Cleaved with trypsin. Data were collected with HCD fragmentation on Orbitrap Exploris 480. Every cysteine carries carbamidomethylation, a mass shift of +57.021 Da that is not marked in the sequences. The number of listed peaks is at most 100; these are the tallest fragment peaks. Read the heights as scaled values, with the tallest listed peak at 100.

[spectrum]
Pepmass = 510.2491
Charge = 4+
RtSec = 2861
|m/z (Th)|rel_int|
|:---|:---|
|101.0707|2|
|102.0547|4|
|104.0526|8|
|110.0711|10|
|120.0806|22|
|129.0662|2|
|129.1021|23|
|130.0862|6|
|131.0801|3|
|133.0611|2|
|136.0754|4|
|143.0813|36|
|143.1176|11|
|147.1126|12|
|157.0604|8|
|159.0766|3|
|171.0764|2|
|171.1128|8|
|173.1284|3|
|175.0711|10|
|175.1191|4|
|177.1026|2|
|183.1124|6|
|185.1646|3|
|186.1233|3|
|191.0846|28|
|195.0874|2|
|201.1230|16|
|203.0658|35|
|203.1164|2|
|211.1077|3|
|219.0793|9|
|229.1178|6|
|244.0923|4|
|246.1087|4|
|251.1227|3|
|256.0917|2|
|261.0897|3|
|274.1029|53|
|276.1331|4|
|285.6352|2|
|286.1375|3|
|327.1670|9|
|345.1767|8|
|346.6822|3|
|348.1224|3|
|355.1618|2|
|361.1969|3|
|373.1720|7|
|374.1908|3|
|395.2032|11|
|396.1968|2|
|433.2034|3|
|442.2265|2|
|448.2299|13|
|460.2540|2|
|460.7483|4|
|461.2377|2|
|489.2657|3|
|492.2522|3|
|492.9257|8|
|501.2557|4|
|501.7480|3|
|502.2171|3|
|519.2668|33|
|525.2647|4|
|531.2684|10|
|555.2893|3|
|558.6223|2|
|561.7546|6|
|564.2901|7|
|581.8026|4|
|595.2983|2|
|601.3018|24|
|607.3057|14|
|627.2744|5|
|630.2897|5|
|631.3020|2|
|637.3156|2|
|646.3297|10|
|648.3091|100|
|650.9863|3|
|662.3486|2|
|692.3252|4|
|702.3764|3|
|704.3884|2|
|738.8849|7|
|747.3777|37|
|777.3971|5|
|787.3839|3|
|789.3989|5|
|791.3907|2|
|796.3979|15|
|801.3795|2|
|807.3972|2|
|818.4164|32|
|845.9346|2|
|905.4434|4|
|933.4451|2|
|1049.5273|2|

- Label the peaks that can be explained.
  y1 147.11
y7 807.40
y8++ 460.75
y9 1049.53
y9++ 525.26
y10++ 581.80
y11++ 646.33
y13++ 738.88
y13+++ 492.93
y14++ 796.40
y14+++ 531.27
y15++ 845.93
y15+++ 564.29
y16+++ 607.31
y17+++ 650.99
b2 219.08
b3 348.12
b17+++ 631.30
y1-H2O 129.10
y1-NH3 130.09
y11-H2O++ 637.32
a2 191.08
imm E 102.05
imm M 104.05

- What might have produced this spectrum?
  SMEVDGKEIEIDRSNSTK [0.99]
Probably mixed in: SDAVEASWR, 2+, precursor 510.74. Ions: y1 175.12, b2 203.07, b3 274.10, y2 361.20, b4 373.17, y3 448.23, b5 502.22, y4 519.27, y5 648.31, y6 747.38, y7 818.42, y8 933.45